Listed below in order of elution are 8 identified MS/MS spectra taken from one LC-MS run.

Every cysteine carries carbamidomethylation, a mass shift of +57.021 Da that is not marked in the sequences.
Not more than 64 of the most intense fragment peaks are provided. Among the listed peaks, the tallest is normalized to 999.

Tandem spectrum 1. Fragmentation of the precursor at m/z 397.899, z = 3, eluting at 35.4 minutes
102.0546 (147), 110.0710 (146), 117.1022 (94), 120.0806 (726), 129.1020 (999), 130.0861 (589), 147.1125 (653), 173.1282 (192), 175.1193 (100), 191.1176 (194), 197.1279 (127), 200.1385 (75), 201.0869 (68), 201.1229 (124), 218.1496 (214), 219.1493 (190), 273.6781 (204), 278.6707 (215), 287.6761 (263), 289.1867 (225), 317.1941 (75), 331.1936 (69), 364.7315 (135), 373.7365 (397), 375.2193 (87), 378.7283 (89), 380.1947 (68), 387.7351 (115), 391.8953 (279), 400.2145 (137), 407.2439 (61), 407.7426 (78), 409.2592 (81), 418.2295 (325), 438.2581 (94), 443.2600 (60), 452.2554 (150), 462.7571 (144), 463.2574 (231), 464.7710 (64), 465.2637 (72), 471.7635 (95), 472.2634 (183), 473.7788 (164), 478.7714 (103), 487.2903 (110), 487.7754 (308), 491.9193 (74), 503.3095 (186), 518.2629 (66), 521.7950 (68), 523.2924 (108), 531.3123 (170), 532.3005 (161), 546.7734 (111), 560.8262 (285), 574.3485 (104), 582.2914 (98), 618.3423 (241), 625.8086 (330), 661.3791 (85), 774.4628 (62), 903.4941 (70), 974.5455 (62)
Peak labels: y1-H2O (129.1020), immonium F (120.0806), y1 (147.1125), y1-NH3 (130.0861), y4 (418.2295), b9 2+ (487.7754), y10 2+ (560.8262), prec-H2O 3+ (391.8953), b5 2+ (287.6761), y6 (618.3423), y3 (289.1867), b5-H2O 2+ (278.6707), y2 (218.1496), a2 (191.1176), b4 (503.3095), y5 (531.3123), b8 2+ (452.2554), immonium E (102.0546), y4-H2O (400.2145), y2-NH3 (201.1229), b7 2+ (387.7351), y9 2+ (487.2903), b10 2+ (523.2924), b5 (574.3485), b9-H2O 2+ (478.7714), b7-H2O 2+ (378.7283), b3 (375.2193), b6 (661.3791), y2-H2O (200.1385), b8 (903.4941), b6 2+ (331.1936), int(EA) (201.0869), b9 (974.5455), b7 (774.4628)
What it could be:
- AFRKASLEAAK 0.99
Mods: none | Theoretical neutral mass: 1190.6772 Da | Intensity explained: 66% | Backbone bonds with an ion: 10 of 10 | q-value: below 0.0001

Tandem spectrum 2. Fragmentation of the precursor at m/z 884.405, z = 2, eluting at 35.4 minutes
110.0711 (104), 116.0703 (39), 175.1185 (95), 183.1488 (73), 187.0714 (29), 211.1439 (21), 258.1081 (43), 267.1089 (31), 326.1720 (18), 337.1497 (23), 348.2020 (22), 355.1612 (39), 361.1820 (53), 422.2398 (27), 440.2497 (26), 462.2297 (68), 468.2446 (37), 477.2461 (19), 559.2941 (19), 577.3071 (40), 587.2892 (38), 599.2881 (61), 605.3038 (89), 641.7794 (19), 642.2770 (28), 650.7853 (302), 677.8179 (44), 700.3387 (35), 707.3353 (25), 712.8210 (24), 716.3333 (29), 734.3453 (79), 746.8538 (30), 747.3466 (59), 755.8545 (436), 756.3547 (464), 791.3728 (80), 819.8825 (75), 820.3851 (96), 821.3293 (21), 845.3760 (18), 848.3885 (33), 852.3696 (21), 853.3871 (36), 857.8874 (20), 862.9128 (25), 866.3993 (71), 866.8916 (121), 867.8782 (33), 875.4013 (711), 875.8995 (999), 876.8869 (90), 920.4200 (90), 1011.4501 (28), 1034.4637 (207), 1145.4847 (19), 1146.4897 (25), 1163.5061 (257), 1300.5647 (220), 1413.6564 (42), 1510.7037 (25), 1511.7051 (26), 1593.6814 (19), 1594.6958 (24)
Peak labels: prec-NH3 2+ (875.8995), prec-H2O 2+ (875.4013), y13 2+ iso1 (756.3547), y13 2+ (755.8545), y11 2+ (650.7853), y10 (1163.5061), y11 (1300.5647), y9 (1034.4637), immonium H (110.0711), y15 2+ iso1 (820.3851), y1 (175.1185), y8 (920.4200), b6 (605.3038), y14 2+ (791.3728), b7 (734.3453), y15 2+ (819.8825), int(PI-CO) (183.1488), y4 (462.2297), y5 (599.2881), y13-NH3 2+ (747.3466), y3 (361.1820), b3 (258.1081), y12 (1413.6564), a6 (577.3071), b4 (355.1612), b6-H2O (587.2892), b5 (468.2446), y6 (700.3387), b8 (848.3885), int(HE) (267.1089), y13-H2O 2+ (746.8538), b2 (187.0714), b7-H2O (716.3333), y11-NH3 2+ (642.2770), b9 (1011.4501), y13 iso1 (1511.7051), a5 (440.2497), y10-NH3 (1146.4897), y13 (1510.7037), b15 iso1 (1594.6958), b4-H2O (337.1497), int(PIH) (348.2020), int(PI) (211.1439), int(PIHE) (477.2461), b15 (1593.6814), y11-H2O 2+ (641.7794)
What it could be:
- EGAPIHENYGTHTGER 0.99
Mods: none | Theoretical neutral mass: 1766.7972 Da | Intensity explained: 89% | Backbone bonds with an ion: 14 of 15 | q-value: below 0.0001

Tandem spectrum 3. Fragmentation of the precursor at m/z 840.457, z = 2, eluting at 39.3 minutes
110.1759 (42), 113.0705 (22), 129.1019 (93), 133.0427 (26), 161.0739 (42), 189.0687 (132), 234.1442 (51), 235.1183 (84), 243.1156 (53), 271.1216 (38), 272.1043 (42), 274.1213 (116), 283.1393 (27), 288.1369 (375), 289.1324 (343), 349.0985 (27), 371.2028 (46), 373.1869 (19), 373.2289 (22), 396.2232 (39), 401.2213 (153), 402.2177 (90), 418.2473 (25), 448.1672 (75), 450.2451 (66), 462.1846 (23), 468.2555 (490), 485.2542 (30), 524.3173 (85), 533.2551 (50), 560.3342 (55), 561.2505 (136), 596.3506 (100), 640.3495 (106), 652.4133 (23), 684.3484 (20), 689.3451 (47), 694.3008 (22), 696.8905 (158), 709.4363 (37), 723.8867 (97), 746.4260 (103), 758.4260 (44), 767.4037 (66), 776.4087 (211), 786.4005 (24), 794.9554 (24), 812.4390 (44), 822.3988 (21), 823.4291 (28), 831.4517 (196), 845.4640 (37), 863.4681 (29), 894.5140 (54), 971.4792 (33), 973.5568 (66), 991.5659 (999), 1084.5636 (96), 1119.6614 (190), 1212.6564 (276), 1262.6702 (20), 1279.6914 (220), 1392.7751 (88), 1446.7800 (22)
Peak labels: y9 (991.5659), y4 (468.2555), b3 (288.1369), int(CK) (289.1324), b11 (1212.6564), y11 (1279.6914), prec-H2O 2+ (831.4517), y10 (1119.6614), y12 2+ (696.8905), b4 (401.2213), b5 (561.2505), b2 (189.0687), int(LC) (274.1213), y11 2+ (640.3495), y13 2+ (746.4260), y5 (596.3506), b13 2+ (723.8867), b10 (1084.5636), y1-H2O (129.1019), int(LCK) (402.2177), y12 (1392.7751), int(PGQIK) (524.3173), int(PH) (235.1183), b14 2+ (767.4037), y4-H2O (450.2451), y9-H2O (973.5568), y10 2+ (560.3342), y8 (894.5140), y2 (234.1442), a5 (533.2551), b6 (689.3451), y3 (371.2028), a2 (161.0739), int(PGQI) (396.2232), y6 (709.4363), b9 (971.4792), int(PGQ) (283.1393), immonium C(cam) (133.0427), b7 (786.4005), b13 (1446.7800), a4 (373.2289), y11-NH3 (1262.6702), int(VLC) (373.1869)
What it could be:
- GMVLCKPGQIKPHSK 0.99
Mods: only the fixed ones | Theoretical neutral mass: 1678.9011 Da | Intensity explained: 86% | Backbone bonds with an ion: 12 of 14 | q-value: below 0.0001

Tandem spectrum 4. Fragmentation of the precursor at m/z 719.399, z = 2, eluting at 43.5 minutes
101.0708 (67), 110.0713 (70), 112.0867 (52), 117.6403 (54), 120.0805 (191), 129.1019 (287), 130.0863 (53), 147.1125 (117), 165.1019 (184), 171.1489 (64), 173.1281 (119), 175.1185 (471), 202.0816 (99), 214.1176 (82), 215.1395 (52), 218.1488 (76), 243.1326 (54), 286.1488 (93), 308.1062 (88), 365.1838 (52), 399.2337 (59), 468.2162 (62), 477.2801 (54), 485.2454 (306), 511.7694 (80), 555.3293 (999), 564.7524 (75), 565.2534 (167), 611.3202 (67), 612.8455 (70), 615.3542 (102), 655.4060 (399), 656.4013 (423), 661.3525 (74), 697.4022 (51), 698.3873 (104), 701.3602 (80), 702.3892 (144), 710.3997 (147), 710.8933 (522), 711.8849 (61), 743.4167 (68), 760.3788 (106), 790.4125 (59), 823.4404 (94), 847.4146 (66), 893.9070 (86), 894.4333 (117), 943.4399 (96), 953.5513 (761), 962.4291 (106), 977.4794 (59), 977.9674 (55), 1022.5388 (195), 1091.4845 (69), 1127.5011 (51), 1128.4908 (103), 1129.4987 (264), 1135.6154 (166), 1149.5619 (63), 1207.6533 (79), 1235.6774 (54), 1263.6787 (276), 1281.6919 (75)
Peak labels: y9 2+ (555.3293), y8 (953.5513), prec-NH3 2+ (710.8933), y1 (175.1185), b4 (485.2454), b11 (1263.6787), b9 (1022.5388), b10 (1135.6154), prec-H2O 2+ (710.3997), y5 (615.3542), b7 (823.4404), y2-NH3 (286.1488), b2 (214.1176), b9 2+ (511.7694), y10-NH3 (1207.6533), y11-NH3 2+ (661.3525), y10 2+ (612.8455), y6 (743.4167), immonium Q (101.0708), b4-NH3 (468.2162), y3-NH3 (399.2337), y8 2+ (477.2801), a11 (1235.6774), immonium R-NH3 (112.0867)
What it could be:
- VNDRPLQAQLQR 0.99
Mods: none | Theoretical neutral mass: 1436.7848 Da | Intensity explained: 52% | Backbone bonds with an ion: 8 of 11 | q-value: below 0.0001

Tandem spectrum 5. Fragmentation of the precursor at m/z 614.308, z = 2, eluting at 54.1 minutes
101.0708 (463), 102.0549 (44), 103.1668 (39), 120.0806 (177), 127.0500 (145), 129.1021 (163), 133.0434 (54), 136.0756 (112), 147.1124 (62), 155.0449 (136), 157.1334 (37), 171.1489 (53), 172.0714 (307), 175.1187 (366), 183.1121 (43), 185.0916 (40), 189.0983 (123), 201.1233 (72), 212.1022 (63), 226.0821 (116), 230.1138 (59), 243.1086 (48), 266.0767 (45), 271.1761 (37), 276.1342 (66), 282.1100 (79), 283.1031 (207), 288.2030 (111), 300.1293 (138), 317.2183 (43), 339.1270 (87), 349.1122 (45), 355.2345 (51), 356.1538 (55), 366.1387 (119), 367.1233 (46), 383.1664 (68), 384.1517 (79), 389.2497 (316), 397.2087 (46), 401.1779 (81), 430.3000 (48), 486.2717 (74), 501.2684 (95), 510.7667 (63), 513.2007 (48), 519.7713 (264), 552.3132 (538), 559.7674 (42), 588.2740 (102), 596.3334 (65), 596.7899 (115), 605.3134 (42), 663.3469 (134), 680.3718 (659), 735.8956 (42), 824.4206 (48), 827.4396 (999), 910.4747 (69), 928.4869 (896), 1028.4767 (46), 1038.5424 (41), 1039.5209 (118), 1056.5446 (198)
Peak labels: y6 (827.4396), y7 (928.4869), y5 (680.3718), y4 (552.3132), immonium Q (101.0708), y1 (175.1187), y3 (389.2497), b2 (172.0714), y8-H2O 2+ (519.7713), b3-NH3 (283.1031), y8 (1056.5446), immonium F (120.0806), b3 (300.1293), b2-NH3 (155.0449), y5-NH3 (663.3469), y8-NH3 (1039.5209), immonium Y (136.0756), y2 (288.2030), b4 (401.1779), b4-NH3 (384.1517), y7-H2O (910.4747), b4-H2O (383.1664), int(FQ) (276.1342), int(QT-H2O) (212.1022), int(QT) (230.1138), int(NQ) (243.1086), y8-H2O (1038.5424), y2-NH3 (271.1761)
What it could be:
- GNQTFQYTIR 0.99
Mods: none | Theoretical neutral mass: 1226.6044 Da | Intensity explained: 73% | Backbone bonds with an ion: 8 of 9 | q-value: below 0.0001

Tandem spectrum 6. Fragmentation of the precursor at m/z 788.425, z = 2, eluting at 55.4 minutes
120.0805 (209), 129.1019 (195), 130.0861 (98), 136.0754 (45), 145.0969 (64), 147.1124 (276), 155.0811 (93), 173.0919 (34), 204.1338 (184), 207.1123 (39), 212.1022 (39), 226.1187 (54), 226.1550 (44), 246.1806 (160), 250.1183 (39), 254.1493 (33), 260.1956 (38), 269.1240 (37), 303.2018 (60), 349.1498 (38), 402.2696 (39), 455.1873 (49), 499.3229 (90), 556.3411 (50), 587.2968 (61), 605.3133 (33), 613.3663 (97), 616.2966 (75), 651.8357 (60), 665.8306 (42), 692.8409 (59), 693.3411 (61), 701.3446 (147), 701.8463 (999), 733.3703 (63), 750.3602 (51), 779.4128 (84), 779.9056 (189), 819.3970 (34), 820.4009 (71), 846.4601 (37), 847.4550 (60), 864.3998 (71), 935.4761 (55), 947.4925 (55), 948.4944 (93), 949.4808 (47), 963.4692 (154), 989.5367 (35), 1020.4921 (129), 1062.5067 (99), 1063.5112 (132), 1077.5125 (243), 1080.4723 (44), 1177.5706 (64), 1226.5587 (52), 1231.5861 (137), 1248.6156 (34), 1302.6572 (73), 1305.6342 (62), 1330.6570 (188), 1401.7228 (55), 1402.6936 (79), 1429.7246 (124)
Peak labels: y1 (147.1124), b10 (1077.5125), y1-H2O (129.1019), prec-NH3 2+ (779.9056), b13 (1330.6570), y2 (246.1806), b8 (963.4692), b12 (1231.5861), b9 (1020.4921), b14 (1429.7246), y1-NH3 (130.0861), y7 (613.3663), int(GP) (155.0811), y5 (499.3229), prec-H2O 2+ (779.4128), y14-NH3 (1402.6936), b12 2+ (616.2966), a13 (1302.6572), b7 (864.3998), b5 (587.2968), a8 (935.4761), y14-H2O (1401.7228), b6 (750.3602), y6 (556.3411), immonium Y (136.0754), b13 2+ (665.8306), int(GGP) (212.1022), y4 (402.2696), b2-NH3 (269.1240), y10 (989.5367), int(PGV) (254.1493)
What it could be:
- REMGIYNVGGPGVVK 0.90
Mods: none | Theoretical neutral mass: 1574.8239 Da | Intensity explained: 50% | Backbone bonds with an ion: 10 of 14 | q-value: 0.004

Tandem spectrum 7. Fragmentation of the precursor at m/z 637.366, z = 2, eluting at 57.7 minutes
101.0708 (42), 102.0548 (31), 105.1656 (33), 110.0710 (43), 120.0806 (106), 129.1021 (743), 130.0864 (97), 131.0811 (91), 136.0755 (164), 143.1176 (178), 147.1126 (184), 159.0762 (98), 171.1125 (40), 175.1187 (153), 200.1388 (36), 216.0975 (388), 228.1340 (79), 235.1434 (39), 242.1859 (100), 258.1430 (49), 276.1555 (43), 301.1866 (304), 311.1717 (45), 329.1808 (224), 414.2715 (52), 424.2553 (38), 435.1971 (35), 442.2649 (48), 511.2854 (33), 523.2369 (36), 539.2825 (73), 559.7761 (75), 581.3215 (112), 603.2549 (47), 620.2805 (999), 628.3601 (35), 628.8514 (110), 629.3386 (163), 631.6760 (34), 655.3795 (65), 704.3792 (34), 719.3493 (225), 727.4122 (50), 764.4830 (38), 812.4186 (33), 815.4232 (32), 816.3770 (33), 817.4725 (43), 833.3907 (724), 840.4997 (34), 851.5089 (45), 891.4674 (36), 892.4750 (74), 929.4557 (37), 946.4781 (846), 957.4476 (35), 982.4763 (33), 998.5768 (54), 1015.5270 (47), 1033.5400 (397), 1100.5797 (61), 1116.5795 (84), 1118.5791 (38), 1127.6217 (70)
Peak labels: y1-H2O (129.1021), y1 (147.1126), prec-NH3 2+ (628.8514), immonium F (120.0806), y1-NH3 (130.0864), b10 (1127.6217), b9 (998.5768), y2-H2O (258.1430), b8 (851.5089), y2 (276.1555), immonium Q (101.0708), b7 (764.4830), prec-H2O 2+ (628.3601), immonium E (102.0548)
What it could be:
- RLPVGIQSFEK 0.90
Mods: none | Theoretical neutral mass: 1272.7190 Da | Intensity explained: 20% | Backbone bonds with an ion: 4 of 10 | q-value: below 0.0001 | Source protein: Putative AAA-ATPase (BILFYP9_00017, A0A6N2QUE7)
Probable second peptide in the scan: SAGILNVPCSTR (2+), giving b2 (159.0762), y1 (175.1187), b3 (216.0975), b4 (329.1808), b5 (442.2649), y5 (620.2805), b7 (655.3795), y6 (719.3493), y7 (833.3907), y8 (946.4781), y10 (1116.5795)

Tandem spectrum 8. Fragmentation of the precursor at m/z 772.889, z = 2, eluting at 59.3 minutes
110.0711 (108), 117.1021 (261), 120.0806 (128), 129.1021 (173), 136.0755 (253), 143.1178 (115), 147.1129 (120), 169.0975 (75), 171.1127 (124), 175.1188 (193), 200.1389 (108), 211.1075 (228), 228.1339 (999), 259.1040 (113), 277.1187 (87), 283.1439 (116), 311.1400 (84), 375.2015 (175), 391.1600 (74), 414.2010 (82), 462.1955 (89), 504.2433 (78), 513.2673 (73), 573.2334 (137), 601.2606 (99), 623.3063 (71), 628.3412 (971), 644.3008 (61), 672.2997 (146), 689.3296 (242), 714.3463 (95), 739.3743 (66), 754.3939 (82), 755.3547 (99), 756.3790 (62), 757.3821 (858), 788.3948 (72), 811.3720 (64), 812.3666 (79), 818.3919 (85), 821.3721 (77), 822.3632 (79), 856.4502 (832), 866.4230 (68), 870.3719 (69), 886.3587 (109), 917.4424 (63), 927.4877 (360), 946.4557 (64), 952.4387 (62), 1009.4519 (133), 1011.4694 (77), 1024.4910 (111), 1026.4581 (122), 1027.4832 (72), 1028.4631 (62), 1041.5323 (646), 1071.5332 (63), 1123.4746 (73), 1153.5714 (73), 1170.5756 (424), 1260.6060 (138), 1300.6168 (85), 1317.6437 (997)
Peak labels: b2 (228.1339), y11 (1317.6437), y5 (628.3412), y6 (757.3821), y7 (856.4502), y9 (1041.5323), y10 (1170.5756), y8 (927.4877), b6 (689.3296), b2-NH3 (211.1075), y1 (175.1188), b3 (375.2015), b6-NH3 (672.2997), immonium F (120.0806), int(AV) (171.1127), int(AV-CO) (143.1178), a2 (200.1389), b5-NH3 (601.2606), y12-H2O 2+ (714.3463), int(FENA) (462.1955), int(FE) (277.1187), y11-NH3 (1300.6168), int(ENAV) (414.2010), b4 (504.2433), int(FEN) (391.1600), b7 (788.3948), y6-H2O (739.3743), b8 (917.4424)
What it could be:
- VQFENAVEPEQVR 0.99
Mods: none | Theoretical neutral mass: 1543.7631 Da | Intensity explained: 70% | Backbone bonds with an ion: 8 of 12 | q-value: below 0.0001 | Source protein: Multifunctional fusion protein (secF, A0A6N2V0Y4)

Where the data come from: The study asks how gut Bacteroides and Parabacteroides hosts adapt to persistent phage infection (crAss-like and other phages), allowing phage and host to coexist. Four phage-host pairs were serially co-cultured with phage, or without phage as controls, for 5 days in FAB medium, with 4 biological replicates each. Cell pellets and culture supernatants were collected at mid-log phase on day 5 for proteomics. Proteolysis was carried out with trypsin. Fragmentation by HCD; spectra measured on Orbitrap Exploris 480.